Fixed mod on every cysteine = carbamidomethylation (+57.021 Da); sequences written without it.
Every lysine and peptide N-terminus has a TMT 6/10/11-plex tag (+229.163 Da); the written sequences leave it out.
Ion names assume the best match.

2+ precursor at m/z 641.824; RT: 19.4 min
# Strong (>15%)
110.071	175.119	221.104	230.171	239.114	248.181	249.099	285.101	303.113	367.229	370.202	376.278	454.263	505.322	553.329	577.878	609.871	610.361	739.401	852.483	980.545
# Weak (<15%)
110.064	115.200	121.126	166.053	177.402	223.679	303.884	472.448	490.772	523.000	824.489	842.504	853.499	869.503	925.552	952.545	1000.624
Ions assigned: 230.17 is intact tag | 110.07 is immonium H | 739.40 is b(5) | 980.55 is b(7) | 239.11 is y(2)-64 | 852.48 is b(6) | 610.36 is b(4) | 303.11 is y(2) | 367.23 is b(1) | 370.20 is b(5)^2+ | 454.26 is b(2) | 285.10 is y(2)-18 | 553.33 is b(3) | 824.49 is a(6) | 490.77 is b(7)^2+ | 952.55 is a(7) | 166.05 is y(1)
Potential peptides: {"HSVGELQHM[Oxidation]": "99%"}
Matched intensity: 55%
Cleavages seen: 8 of 8
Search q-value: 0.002
Source protein: Carnitine O-palmitoyltransferase 2, mitochondrial (Cpt2, P52825)
Observed mass: 1281.633 Da

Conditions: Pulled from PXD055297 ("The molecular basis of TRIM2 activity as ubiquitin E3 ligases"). The study's record names Homo sapiens and Mus musculus. Recorded for this sample: method: TMT isobaric labelling, high pH reversed-phase fractionation, nanoLC-MS/MS DDA; fraction: fraction 7. Digestion protease: trypsin. Peptides were fragmented with HCD.